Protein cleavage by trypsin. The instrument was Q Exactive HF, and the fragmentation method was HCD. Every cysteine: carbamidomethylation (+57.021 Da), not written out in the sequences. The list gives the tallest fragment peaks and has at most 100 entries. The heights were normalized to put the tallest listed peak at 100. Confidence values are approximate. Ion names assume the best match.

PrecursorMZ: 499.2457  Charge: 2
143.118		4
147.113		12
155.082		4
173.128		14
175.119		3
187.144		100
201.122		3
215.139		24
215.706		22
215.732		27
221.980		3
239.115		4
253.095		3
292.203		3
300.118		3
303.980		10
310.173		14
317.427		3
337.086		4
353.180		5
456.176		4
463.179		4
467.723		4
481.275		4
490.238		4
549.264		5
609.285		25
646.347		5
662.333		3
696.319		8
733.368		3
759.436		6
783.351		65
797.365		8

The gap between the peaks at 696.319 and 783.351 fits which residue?
They sit 87.032 apart, and that matches serine (S) (residue mass 87.032).

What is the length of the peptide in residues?
Peptide length = 9 residues.

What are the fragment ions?
| m/z | ion |
|---|---|
| 147.11 | y1 |
| 310.17 | y2 |
| 609.29 | y5 |
| 696.32 | y6 |
| 783.35 | y7 |
| 215.14 | b2 |
| 187.14 | a2 |
| 490.24 | p-18^2 |
| 173.13 | int(LS-28) |
| 201.12 | int(LS) |
| 300.12 | int(PSD) |
| 463.18 | int(PSDY) |

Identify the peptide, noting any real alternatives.
TLSSPSDYK - very high, 98%

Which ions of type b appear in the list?
b2.

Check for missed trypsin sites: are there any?
No, none.